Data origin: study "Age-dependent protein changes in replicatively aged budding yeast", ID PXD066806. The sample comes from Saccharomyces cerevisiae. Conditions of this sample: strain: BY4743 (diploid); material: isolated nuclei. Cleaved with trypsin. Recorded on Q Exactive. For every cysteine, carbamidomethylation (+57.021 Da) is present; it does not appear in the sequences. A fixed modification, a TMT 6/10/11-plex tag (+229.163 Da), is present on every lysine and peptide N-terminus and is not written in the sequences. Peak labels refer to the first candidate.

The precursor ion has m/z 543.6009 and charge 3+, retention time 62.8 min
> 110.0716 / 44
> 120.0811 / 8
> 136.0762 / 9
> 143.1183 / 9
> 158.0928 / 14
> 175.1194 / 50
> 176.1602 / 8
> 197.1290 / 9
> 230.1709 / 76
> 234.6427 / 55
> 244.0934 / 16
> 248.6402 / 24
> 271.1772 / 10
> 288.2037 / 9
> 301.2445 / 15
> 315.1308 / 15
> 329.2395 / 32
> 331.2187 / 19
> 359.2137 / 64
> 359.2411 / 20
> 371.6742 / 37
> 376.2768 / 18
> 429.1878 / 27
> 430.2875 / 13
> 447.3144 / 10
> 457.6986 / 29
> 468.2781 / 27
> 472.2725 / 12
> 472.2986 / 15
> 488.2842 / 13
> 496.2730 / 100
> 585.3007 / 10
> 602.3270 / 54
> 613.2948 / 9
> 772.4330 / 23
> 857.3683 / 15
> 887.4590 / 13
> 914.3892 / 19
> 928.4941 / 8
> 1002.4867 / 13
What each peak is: {"b2": 496.2730, "intact tag": 230.1709, "b1": 359.2137, "y5": 602.3270, "y1": 175.1194, "imm H": 110.0716, "b4++": 371.6742, "b6++": 457.6986, "b5++": 429.1878, "a2": 468.2781, "b2++": 248.6402, "y7": 772.4330, "y3": 359.2411, "b6": 914.3892, "a1": 331.2187, "NE internal": 244.0934, "NEA internal": 315.1308, "b5": 857.3683, "y1-NH3": 158.0928, "y8": 887.4590, "y4": 488.2842, "y9": 1002.4867, "y5-NH3": 585.3007, "y2-NH3": 271.1772, "y2": 288.2037}
First choice: EHMDDGINEAIR (prob. 99%)
Elemental formula: C64[13C]4H110N19[15N]O24S
Precursor error: -1.1 ppm
Cleavages seen: 11 of 11
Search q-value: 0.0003
Measured neutral mass: 1627.781 Da
Residues whose order the peaks leave open: none